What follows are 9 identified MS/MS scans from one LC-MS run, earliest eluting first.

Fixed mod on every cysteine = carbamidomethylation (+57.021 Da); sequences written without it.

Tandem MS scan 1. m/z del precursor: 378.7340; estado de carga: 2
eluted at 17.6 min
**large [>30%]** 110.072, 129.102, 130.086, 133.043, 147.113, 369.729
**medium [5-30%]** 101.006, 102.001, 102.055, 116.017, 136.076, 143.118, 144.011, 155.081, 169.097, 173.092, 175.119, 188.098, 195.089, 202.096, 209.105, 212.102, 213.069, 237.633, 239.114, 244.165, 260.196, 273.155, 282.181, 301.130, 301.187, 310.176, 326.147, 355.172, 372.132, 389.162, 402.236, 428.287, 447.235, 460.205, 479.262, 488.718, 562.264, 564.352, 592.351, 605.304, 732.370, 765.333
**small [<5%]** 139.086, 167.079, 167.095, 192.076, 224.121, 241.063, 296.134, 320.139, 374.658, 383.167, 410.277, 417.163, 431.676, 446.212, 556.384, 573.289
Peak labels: {"y1 +K": 147.113, "y2 +L": 260.196, "y4 +PA": 428.287, "y5 +K": 556.384, "y1-H2O": 129.102, "y1-NH3": 130.086, "y4-H2O": 410.277, "b5-H2O": 479.262, "b6-H2O": 592.351, "a1": 102.055, "a2": 173.092, "a3": 301.187, "precursor-H2O²⁺": 369.729, "PAL internal": 282.181}
Call: EAKPALK (prob. 95%)
Matched intensity: 41%
Protein's organism: Mus musculus
Observed mass: 755.453 Da
Likely also present: AHGHGICTGPK (3+, m/z 378.85): b2 209.105, y2 244.165, y4 402.236, b5 460.205, y5 562.264, b6 573.289, y7 732.370

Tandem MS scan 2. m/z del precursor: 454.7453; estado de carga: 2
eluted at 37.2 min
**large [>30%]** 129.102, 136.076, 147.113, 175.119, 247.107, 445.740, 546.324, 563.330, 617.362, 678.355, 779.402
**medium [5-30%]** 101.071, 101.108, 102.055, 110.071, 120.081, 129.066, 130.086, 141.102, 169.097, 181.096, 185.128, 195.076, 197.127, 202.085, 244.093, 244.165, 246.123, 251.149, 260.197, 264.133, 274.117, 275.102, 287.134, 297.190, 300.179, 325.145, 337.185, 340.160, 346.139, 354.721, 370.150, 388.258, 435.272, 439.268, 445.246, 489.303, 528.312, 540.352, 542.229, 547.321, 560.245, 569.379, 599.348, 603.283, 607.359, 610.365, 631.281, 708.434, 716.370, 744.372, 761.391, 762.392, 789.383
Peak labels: {"y1 +K": 147.113, "y2 +L": 260.197, "y4 +GA": 388.258, "y5 +T": 489.303, "y6 +G": 546.324, "y7 +A": 617.362, "y1-H2O": 129.102, "y1-NH3": 130.086, "y6-H2O": 528.312, "y7-H2O": 599.348, "y7-H2O²⁺": 300.179, "b2-H2O": 274.117, "b2-NH3": 275.102, "b3-NH3": 346.139, "b6-H2O": 560.245, "b7-H2O": 631.281, "b8-H2O": 744.372, "a1": 101.071, "a2": 264.133, "precursor-H2O²⁺": 445.740, "AGTG internal": 287.134, "immonium K": 101.108, "immonium Y": 136.076}
Call: QYAGTGALK (prob. 99%)
Matched intensity: 48%
Protein's organism: Mus musculus
Observed mass: 907.476 Da
Likely also present: KTDQFLR (2+, m/z 454.25): y1 175.119, y3 435.272, y4 563.330, y5 678.355, y6 779.402

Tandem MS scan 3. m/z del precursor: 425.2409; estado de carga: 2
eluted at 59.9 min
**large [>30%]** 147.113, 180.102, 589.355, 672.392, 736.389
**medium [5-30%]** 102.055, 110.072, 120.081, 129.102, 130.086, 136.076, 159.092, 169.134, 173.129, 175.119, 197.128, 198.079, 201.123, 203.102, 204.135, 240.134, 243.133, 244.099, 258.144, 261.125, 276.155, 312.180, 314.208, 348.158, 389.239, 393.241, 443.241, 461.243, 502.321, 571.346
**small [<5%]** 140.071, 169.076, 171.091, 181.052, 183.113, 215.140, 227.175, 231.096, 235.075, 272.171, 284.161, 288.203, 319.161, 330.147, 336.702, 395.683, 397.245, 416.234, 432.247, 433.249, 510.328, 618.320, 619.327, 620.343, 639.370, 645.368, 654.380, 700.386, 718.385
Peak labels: {"y1 +K": 147.113, "y2 +E": 276.155, "y3 +L": 389.239, "y4 +L": 502.321, "y5 +S": 589.355, "y6 +M[+15.9949]": 736.389, "b2 +LM[+15.9949]": 261.125, "b3 +S": 348.158, "b4 +L": 461.243, "y1-H2O": 129.102, "y1-NH3": 130.086, "y2-H2O": 258.144, "y5-H2O": 571.346, "y6-CH4SO": 672.392, "y6-H2O": 718.385, "b2-CH4SO": 197.128, "b3-CH4SO": 284.161, "b3-H2O": 330.147, "b4-CH4SO": 397.245, "b5-CH4SO": 510.328, "b6-CH4SO": 639.370, "a4": 433.249, "precursor-CH4SO²⁺": 393.241, "precursor-H2O²⁺": 416.234, "SLL internal": 314.208, "immonium E": 102.055}
Call: LM[+15.9949]SLLEK (prob. 99%)
Matched intensity: 56%
Protein's organism: Mus musculus
Observed mass: 848.467 Da

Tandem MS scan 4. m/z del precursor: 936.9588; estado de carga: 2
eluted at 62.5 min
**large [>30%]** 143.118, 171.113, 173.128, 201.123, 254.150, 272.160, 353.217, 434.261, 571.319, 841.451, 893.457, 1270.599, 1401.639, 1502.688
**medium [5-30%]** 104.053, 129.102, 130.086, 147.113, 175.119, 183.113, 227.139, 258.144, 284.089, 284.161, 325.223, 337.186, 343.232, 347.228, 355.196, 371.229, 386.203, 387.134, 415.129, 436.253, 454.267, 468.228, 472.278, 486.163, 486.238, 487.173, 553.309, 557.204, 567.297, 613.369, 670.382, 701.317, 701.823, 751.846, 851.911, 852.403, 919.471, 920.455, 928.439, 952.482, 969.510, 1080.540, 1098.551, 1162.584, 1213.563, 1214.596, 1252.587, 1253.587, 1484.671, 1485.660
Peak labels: {"y1 +K": 147.113, "y3 +SL": 347.228, "y4 +S": 434.261, "y5 +H": 571.319, "y6 +V": 670.382, "y8 +GN": 841.451, "y9 +Q": 969.510, "y10 +E": 1098.551, "y12 +GD": 1270.599, "y13 +M": 1401.639, "y13²⁺": 701.317, "y14 +T": 1502.688, "y14²⁺": 751.846, "y16²⁺ +TV": 851.911, "b2 +AV": 171.113, "b3 +T": 272.160, "b4 +V": 371.229, "b5 +T": 472.278, "y1-H2O": 129.102, "y1-NH3": 130.086, "y5-H2O": 553.309, "y9-NH3": 952.482, "y10-H2O": 1080.540, "y12-H2O": 1252.587, "y14-H2O": 1484.671, "y14-NH3": 1485.660, "b3-H2O": 254.150, "b4-H2O": 353.217, "b5-H2O": 454.267, "a2": 143.118, "a4": 343.232, "precursor-NH3²⁺": 928.439, "VT-CO internal": 173.128, "VT-H2O internal": 183.113, "VT internal": 201.123, "immonium M": 104.053, "y13²⁺ iso1": 701.823, "y12-H2O iso1": 1253.587}
Call: AVTVTMGDEQGNVHSSLK (prob. 99%)
Matched intensity: 72%
Protein's organism: Mus musculus
Observed mass: 1871.903 Da

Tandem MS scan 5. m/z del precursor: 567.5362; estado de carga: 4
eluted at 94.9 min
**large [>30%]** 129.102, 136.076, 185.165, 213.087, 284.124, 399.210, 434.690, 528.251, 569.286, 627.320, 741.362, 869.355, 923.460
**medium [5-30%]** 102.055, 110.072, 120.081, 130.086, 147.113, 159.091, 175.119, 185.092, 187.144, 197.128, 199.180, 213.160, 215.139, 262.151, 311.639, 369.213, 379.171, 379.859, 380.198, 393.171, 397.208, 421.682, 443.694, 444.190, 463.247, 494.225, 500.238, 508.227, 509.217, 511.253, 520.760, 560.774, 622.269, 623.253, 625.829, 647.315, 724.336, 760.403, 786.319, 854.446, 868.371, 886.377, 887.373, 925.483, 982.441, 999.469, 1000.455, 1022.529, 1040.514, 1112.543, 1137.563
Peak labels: {"y1 +R": 175.119, "y2 +S": 262.151, "y3 +H": 399.210, "y4 +E": 528.251, "y5 +V": 627.320, "y6 +N": 741.362, "y7 +L": 854.446, "y8 +A": 925.483, "y8²⁺": 463.247, "y9 +D": 1040.514, "y9²⁺": 520.760, "y10 +P": 1137.563, "y10²⁺": 569.286, "y10³⁺": 379.859, "y11²⁺ +L": 625.829, "y6-NH3": 724.336, "y10-NH3²⁺": 560.774, "b4-H2O": 508.227, "b4-NH3": 509.217, "b5-H2O": 622.269, "b5-NH3": 623.253, "b5-H2O²⁺": 311.639, "b6-NH3": 786.319, "b6-H2O²⁺": 393.171, "b7-H2O": 886.377, "b7-NH3": 887.373, "b7-H2O²⁺": 443.694, "b7-NH3²⁺": 444.190, "b8-H2O": 999.469, "b8-NH3": 1000.455, "b8-H2O²⁺": 500.238, "b9-H2O": 1112.543, "PD-CO internal": 185.092, "TL-CO internal": 187.144, "TL-H2O internal": 197.128, "PD internal": 213.087, "TL internal": 215.139, "PDA internal": 284.124, "LPDA internal": 397.208, "PDALN internal": 511.253, "immonium E": 102.055, "immonium H": 110.072, "immonium Y": 136.076}
Call: QPYHNYTLLPDALNVEHSR (prob. 99%)
Matched intensity: 69%
Protein's organism: Mus musculus
Observed mass: 2266.116 Da
Likely also present: LVYLNEAWK (2+, m/z 568.31): y1 147.113, b2 213.160, y5 647.315, y6 760.403, y7 923.460, y8 1022.529

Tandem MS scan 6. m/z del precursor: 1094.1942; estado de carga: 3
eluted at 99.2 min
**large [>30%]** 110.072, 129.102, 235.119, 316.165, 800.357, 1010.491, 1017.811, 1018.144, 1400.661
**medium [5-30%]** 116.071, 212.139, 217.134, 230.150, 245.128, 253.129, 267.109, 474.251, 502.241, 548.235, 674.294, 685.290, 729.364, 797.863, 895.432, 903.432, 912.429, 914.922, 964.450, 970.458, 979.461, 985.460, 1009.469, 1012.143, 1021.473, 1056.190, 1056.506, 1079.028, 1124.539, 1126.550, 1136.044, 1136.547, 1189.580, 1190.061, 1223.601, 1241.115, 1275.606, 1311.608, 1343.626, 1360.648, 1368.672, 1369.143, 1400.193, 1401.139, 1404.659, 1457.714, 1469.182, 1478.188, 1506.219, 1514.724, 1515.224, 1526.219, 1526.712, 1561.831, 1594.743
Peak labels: {"y1 +P": 116.071, "y2 +H": 253.129, "y7": 800.357, "y9 +PL": 1010.491, "y10 +N": 1124.539, "y11 +V": 1223.601, "y12 +H": 1360.648, "y13 +P": 1457.714, "y13²⁺": 729.364, "y21²⁺": 1189.580, "y23²⁺ +GD": 1275.606, "y26³⁺ +FAW": 985.460, "y27²⁺ +P": 1526.219, "y27³⁺": 1017.811, "b2 +TK": 230.150, "b8": 903.432, "b16²⁺": 912.429, "b19²⁺ +PHV": 1079.028, "b20²⁺ +N": 1136.044, "b22²⁺ +PL": 1241.115, "b25²⁺ +PTG": 1368.672, "b27²⁺ +YE": 1514.724, "y2-H2O": 235.119, "y6-H2O": 685.290, "y8-H2O": 895.432, "y12-NH3": 1343.626, "y26-NH3²⁺": 1469.182, "b2-H2O": 212.139, "b27-NH3²⁺": 1506.219, "PF-CO internal": 217.134, "PF internal": 245.128, "EH internal": 267.109, "PFA internal": 316.165, "PFAW internal": 502.241, "PTGYE internal": 548.235, "PFAWGD internal": 674.294, "immonium H": 110.072, "y27³⁺ iso1": 1018.144, "b20²⁺ iso1": 1136.547, "b27²⁺ iso1": 1515.224, "y27²⁺ iso1": 1526.712}
Call: TKPFAWGDGNHTLFHNPHVNPLPTGYEHP (prob. 90%)
Matched intensity: 69%
Protein's organism: Mus musculus
Observed mass: 3279.561 Da

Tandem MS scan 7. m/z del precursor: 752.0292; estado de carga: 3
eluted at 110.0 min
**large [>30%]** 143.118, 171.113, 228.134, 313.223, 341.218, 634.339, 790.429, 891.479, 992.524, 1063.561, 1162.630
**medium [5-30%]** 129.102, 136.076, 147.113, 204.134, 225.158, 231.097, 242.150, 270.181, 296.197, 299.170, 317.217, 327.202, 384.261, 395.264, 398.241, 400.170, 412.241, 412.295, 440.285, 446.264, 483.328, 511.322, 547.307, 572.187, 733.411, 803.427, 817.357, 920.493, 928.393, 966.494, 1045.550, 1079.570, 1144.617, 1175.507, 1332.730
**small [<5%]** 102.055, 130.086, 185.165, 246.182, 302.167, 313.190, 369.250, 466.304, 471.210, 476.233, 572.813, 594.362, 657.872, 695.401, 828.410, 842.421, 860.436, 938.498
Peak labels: {"y1 +K": 147.113, "y2 +V": 246.182, "y4 +DD": 476.233, "y7 +PED": 817.357, "y10 +TEQ": 1175.507, "b7": 803.427, "b8 +Y": 966.494, "b9 +I": 1079.570, "y1-H2O": 129.102, "y1-NH3": 130.086, "y7-H2O²⁺": 400.170, "y8-NH3": 928.393, "b2-NH3": 225.158, "b10-H2O": 1162.630, "a8": 938.498, "immonium E": 102.055, "immonium Y": 136.076}
Call: KLEFDGLYITEQPEDDDVK (prob. 90%)
Matched intensity: 20%
Protein's organism: Mus musculus
Observed mass: 2253.066 Da
Likely also present: AVGIVATTGVSTEIGK (2+, m/z 751.92): b2 171.113, y2 204.134, b3 228.134, y3 317.217, b4 341.218, b5 440.285, y4 446.264, b6 511.322, y5 547.307, y6 634.339, y7 733.411, y8 790.429, y9 891.479, y10 992.524, y11 1063.561, y14 1332.730

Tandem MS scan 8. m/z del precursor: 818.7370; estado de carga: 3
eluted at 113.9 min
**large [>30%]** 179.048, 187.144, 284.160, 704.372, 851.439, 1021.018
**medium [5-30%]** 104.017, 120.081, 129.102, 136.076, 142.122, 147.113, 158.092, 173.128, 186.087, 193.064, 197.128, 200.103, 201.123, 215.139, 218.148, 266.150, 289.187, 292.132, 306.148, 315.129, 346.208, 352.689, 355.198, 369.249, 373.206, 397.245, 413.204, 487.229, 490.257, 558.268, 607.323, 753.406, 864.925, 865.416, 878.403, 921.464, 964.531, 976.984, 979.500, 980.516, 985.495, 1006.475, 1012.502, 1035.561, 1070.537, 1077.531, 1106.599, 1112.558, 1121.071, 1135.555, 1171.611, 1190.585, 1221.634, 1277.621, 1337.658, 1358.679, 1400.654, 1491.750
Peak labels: {"y6": 753.406, "y8 +PE": 979.500, "y8²⁺": 490.257, "y11 +EYE": 1400.654, "y15²⁺": 921.464, "y18²⁺ +NAI": 1070.537, "b2 +NA": 186.087, "b3 +E": 315.129, "y7-NH3": 865.416, "a2": 158.092, "immonium Y": 136.076}
Call: NAENAIEALKEYEPEMGKVYR (prob. 90%)
Matched intensity: 13%
Observed mass: 2453.189 Da

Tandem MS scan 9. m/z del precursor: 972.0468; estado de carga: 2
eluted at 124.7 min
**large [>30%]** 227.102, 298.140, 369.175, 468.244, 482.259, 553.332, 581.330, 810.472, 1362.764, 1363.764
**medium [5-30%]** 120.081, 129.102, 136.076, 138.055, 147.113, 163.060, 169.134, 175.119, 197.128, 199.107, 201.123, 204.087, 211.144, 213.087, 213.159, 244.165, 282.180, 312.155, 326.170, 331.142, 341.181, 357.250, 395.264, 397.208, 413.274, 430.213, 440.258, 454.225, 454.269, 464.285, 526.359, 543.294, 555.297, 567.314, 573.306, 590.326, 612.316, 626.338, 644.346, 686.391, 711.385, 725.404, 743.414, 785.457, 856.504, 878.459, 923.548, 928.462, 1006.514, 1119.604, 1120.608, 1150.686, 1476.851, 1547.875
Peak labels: {"y1 +K": 147.113, "y2 +P": 244.165, "y3 +L": 357.250, "y7": 810.472, "y8 +L": 923.548, "y10 +VQ": 1150.686, "y12 +PD": 1362.764, "b2 +VP": 197.128, "b3 +E": 326.170, "b4 +A": 397.208, "b5 +A": 468.244, "b6 +I": 581.330, "y1-H2O": 129.102, "a2": 169.134, "a6": 553.332, "AIP internal": 282.180, "PEA internal": 298.140, "PDV internal": 312.155, "PEAA internal": 369.175, "PEAAI internal": 482.259, "PEVQL internal": 567.314, "y12 iso1": 1363.764}
Call: VPEAAIPDVQLPEVQLPK (prob. 99%)
Matched intensity: 61%
Protein's organism: Mus musculus
Observed mass: 1942.079 Da

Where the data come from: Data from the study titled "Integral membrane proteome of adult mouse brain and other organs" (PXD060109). This sample is of Mus musculus origin. Membrane preparations extracted with 100 mM Na2CO3 pH 11, pellets solubilized in ComplexioLyte91, short SDS-PAGE, in-gel tryptic digestion; nanoLC C18 reversed-phase, LTQ Orbitrap XL (also Q Exactive HF-X), label-free quantification. Experimental condition: genotype: wild type; material: skeletal muscle; extract: integral membrane fraction (carbonate-extracted); time: adult. Cleaved with trypsin.